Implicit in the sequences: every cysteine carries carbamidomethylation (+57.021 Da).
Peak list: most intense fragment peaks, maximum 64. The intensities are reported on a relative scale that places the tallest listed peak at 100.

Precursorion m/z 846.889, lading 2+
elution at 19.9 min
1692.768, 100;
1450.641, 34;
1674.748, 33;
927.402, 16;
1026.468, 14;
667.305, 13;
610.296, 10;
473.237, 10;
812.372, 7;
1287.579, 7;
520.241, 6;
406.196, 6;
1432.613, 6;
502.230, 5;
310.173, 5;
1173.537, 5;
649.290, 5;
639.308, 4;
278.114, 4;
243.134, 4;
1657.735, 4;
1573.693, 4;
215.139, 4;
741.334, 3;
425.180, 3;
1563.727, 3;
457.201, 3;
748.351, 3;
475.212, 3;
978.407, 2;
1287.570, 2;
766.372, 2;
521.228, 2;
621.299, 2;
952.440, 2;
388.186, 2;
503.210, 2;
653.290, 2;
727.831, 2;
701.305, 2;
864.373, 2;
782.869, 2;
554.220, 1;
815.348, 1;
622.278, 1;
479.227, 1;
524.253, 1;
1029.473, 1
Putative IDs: {"EIYNFVDAMHYYK": "toss-up, 60%", "ELYNFVDAMHYYK": "long shot, 35%"}
Leucine and isoleucine cannot be told apart here.
Measured neutral mass: 1691.763 Da
Peak labels for the first candidate:
m/z 1692.768: precursor
m/z 1450.641: y_11
m/z 927.402: y_7
m/z 1026.468: y_8
m/z 667.305: b_5
m/z 610.296: y_4
m/z 473.237: y_3
m/z 812.372: y_6
m/z 1287.579: y_10
m/z 520.241: b_4
m/z 406.196: b_3
m/z 502.230: b_4-H2O
m/z 310.173: y_2
m/z 1173.537: y_9
m/z 649.290: b_5-H2O
m/z 639.308: a_5
m/z 278.114: internal YN
m/z 243.134: b_2
m/z 215.139: a_2
m/z 741.334: y_5
m/z 425.180: internal YNF
m/z 1563.727: y_12
m/z 766.372: b_6
m/z 952.440: b_8
m/z 388.186: b_3-H2O
m/z 503.210: b_4-NH3
m/z 864.373: b_7-NH3
m/z 524.253: internal YNFV

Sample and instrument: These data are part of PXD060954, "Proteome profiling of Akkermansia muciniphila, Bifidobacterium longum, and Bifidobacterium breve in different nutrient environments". Source species: Akkermansia muciniphila ATCC BAA-835. Experimental condition: strain: ATCC BAA-835; treatment: monoculture; medium: BHI base medium; material: cell pellet; time: 24 h. Proteolysis: trypsin. These spectra were measured on timsTOF Pro.